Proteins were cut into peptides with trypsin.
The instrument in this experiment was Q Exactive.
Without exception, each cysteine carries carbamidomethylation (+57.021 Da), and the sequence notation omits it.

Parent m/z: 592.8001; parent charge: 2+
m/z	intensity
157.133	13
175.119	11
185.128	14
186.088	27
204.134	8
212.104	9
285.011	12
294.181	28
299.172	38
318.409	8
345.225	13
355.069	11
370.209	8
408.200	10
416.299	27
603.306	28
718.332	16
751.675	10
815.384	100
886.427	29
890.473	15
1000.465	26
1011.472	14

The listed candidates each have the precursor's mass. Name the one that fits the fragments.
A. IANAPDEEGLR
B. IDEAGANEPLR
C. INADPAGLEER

Candidate A.

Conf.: almost certain
Assignments:
| m/z | ion |
|---|---|
| 157.13 | a2 |
| 175.12 | y1 |
| 185.13 | b2 |
| 186.09 | int AN |
| 299.17 | b3 |
| 345.23 | y3 |
| 370.21 | b4 |
| 408.20 | y7^2 |
| 603.31 | y5 |
| 718.33 | y6 |
| 815.38 | y7 |
| 886.43 | y8 |
| 1000.47 | y9 |